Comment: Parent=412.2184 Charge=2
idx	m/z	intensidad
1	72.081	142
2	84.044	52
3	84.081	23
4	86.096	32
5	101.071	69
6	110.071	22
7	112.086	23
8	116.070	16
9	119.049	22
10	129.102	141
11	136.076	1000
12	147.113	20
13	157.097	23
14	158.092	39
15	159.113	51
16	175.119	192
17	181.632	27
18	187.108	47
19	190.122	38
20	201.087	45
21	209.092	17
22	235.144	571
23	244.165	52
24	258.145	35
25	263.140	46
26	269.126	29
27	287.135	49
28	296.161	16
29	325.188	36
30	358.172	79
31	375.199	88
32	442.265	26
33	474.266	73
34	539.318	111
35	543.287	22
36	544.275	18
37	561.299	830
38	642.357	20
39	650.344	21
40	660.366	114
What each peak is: immonium V at 72.081; immonium E-H2O at 84.044; immonium R-NH3 at 112.086; immonium Y at 136.076; y1-NH3+ at 158.092; internal VS-CO at 159.113; y1+ at 175.119; internal VS at 187.108; internal AE at 201.087; a2+ at 235.144; internal SVA at 258.145; b2+ at 263.140; y2-NH3+ at 287.135; y3-NH3+ at 358.172; y3+ at 375.199; y4+ at 474.266; y5-H2O+ at 543.287; y5-NH3+ at 544.275; y5+ at 561.299; y6-H2O+ at 642.357; y6+ at 660.366
Candidate peptides:
1. YVSVAER: almost certain, 99%
Elemental formula: C36H58N10O12; Monoisotopic mass: 822.4236 Da; Error: -1.6 ppm; Explained intensity: 83%; Backbone bonds with an ion: 5 of 6; Source protein: DEAD-box ATP-dependent RNA helicase 35 (RH35, Q9LU46); Location: 14-20

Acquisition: Species sampled: Arabidopsis thaliana. Recorded for this sample: genotype: DCS2 overexpression (YFP tag); treatment: immunoprecipitation bait DCS2 (YFP tag). Protease used: trypsin. The instrument was Orbitrap Fusion, and the fragmentation method was HCD.